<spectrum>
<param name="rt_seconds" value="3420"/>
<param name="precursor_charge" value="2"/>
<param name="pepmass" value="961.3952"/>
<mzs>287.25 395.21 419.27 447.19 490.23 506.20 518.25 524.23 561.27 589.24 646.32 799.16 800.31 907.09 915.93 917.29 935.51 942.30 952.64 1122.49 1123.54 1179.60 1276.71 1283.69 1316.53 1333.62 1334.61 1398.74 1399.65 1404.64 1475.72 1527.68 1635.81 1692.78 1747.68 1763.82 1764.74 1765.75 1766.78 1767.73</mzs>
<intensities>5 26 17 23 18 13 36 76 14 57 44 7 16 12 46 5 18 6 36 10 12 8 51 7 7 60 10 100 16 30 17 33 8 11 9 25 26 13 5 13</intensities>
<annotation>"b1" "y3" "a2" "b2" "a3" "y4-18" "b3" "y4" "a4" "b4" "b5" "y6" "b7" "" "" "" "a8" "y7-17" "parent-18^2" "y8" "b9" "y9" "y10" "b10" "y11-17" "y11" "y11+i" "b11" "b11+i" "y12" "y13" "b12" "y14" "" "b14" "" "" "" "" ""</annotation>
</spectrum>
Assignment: [TMT6plex]-GC[Carbamidomethyl]AAGPGYC[Carbamidomethyl]C[Carbamidomethyl]DEGYR (confident, 99%)
Mods: a TMT 6/10/11-plex tag on the N-terminus, carbamidomethylation on C2, carbamidomethylation on C9 and carbamidomethylation on C10
Formula: C75[13C]4H117N22[15N]O27S3
Calculated mass: 1920.7756 Da
Error: +0.1 ppm
Matched intensity: 83%
Cleavages seen: 12 of 14
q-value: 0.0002
Protein match: Uncharacterized protein (PAPYR_3500, A0ABQ8UUQ0)
Residues the ladder does not order: Y8-C9, G13-Y14

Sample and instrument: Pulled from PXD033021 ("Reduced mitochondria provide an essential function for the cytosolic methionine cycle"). The sample was sourced from Paratrimastix pyriformis. The sample: material: cells; tmt channels: differential centrifugation subcellular fractions (LOPIT). Proteolysis was carried out with trypsin. Run on Orbitrap Fusion, fragmented with CID. Fragment tolerance: 0.5 m/z.